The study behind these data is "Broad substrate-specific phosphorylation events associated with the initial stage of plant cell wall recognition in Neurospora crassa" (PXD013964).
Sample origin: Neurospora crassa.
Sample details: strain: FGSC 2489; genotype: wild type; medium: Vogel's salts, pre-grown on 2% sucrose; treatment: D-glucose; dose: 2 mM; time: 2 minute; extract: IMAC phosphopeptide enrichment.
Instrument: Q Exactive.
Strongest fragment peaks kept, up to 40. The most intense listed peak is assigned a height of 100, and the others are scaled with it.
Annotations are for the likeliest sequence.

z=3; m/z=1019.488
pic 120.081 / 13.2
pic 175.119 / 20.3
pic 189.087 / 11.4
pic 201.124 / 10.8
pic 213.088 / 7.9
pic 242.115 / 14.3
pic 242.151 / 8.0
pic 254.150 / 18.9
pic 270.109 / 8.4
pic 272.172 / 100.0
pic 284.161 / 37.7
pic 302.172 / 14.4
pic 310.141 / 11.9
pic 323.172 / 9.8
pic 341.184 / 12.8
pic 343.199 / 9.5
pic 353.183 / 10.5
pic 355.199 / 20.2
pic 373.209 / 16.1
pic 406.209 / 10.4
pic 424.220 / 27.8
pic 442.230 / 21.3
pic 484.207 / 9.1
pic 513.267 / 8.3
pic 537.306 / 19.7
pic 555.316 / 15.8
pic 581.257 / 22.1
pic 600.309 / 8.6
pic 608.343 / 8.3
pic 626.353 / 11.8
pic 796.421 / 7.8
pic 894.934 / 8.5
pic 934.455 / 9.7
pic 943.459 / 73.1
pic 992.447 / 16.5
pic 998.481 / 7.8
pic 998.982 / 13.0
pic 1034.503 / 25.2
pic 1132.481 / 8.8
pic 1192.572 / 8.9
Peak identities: no assignments
Peptide call: no reliable match